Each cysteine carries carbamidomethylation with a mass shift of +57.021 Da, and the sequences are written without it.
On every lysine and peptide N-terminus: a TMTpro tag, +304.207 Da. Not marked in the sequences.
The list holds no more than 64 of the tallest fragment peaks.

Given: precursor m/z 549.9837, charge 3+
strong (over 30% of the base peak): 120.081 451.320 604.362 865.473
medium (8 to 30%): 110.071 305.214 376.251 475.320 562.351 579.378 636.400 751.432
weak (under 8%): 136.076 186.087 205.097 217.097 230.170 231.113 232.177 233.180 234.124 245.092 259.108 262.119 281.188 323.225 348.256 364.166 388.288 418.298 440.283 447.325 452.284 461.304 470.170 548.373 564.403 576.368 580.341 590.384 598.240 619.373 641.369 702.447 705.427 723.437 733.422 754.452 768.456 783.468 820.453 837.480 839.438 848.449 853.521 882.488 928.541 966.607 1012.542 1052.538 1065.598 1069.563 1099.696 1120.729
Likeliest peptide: AVEFNFGQK, 99%
Modifications: only the fixed ones; Formula: C64[13C]14H120N14[15N]4O20; Monoisotopic mass: 1646.9277 Da; Protein's organism: Rattus norvegicus; Cleavage: one end was not made by the enzyme; Residues whose order the peaks leave open: none
Fragment ions: 120.081 [imm F]; 186.087 [int. GQ]; 205.097 [int. FG]; 234.124 [int. FN-CO]; 262.119 [int. FN]; 305.214 [cleaved tag]; 348.256 [a(1)]; 376.251 [b(1)]; 447.325 [a(2)]; 451.320 [y(1)]; 475.320 [b(2)]; 562.351 [y(2)-NH3]; 576.368 [a(3)]; 579.378 [y(2)]; 604.362 [b(3)]; 619.373 [y(3)-NH3]; 636.400 [y(3)]; 723.437 [a(4)]; 733.422 [b(4)-H2O]; 751.432 [b(4)]; 783.468 [y(4)]; 837.480 [a(5)]; 848.449 [b(5)-NH3]; 865.473 [b(5)]; 1012.542 [b(6)]; 1052.538 [b(7)-NH3]; 1069.563 [b(7)]

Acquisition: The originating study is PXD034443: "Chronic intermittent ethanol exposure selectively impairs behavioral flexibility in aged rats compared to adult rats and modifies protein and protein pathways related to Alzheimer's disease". This one is from Rattus norvegicus. Protease for the digest: trypsin. Instrument = Q Exactive HF.